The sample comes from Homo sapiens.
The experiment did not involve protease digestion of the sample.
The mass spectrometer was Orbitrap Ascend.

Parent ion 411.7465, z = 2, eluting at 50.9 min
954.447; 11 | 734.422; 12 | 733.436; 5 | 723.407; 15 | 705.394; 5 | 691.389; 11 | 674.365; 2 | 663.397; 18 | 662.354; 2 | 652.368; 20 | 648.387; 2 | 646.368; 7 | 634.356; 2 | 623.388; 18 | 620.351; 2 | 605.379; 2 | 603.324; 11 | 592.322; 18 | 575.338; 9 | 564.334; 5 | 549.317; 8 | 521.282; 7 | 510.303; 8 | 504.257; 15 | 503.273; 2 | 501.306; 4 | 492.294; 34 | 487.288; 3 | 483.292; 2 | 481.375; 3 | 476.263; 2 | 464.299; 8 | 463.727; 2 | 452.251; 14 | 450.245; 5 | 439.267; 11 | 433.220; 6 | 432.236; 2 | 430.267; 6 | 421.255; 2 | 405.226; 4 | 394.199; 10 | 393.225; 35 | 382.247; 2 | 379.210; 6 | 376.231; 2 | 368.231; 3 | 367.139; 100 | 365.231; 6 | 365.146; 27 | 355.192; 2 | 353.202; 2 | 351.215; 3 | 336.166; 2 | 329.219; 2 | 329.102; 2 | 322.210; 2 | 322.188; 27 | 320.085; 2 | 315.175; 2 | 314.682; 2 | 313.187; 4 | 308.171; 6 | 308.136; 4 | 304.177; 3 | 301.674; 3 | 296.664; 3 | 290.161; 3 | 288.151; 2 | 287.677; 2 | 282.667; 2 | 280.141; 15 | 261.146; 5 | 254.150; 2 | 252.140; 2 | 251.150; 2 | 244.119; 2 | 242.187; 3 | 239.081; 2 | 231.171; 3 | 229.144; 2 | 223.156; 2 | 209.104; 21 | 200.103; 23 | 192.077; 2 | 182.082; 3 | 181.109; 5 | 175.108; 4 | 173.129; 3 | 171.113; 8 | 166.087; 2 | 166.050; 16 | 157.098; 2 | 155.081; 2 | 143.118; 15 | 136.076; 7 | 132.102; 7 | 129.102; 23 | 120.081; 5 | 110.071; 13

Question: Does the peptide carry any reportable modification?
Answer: The answer is no.

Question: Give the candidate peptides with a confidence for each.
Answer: AQLAHAVL
Est. probability: 0.99
Next best: -

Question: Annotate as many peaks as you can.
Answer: 110.071 -> H immonium, 132.102 -> y(1), 200.103 -> b(2), 231.171 -> y(2), 252.140 -> b(5)-H2O^2+, 261.146 -> b(5)^2+, 280.141 -> internal-AHA, 288.151 -> b(6)-NH3^2+, 296.664 -> b(6)^2+, 308.171 -> internal-HAV, 313.187 -> b(3), 322.188 -> internal-LAH, 376.231 -> y(7)^2+, 379.210 -> internal-AHAV, 393.225 -> internal-LAHA, 421.255 -> y(4)-H2O, 439.267 -> y(4), 450.245 -> internal-QLAH, 503.273 -> b(5)-H2O, 504.257 -> b(5)-NH3, 510.303 -> y(5), 521.282 -> b(5), 592.322 -> b(6), 623.388 -> y(6), 663.397 -> a(7), 674.365 -> b(7)-NH3, 691.389 -> b(7), 734.422 -> y(7)-NH3

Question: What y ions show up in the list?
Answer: y1, y2, y4, y5, y6 and y7.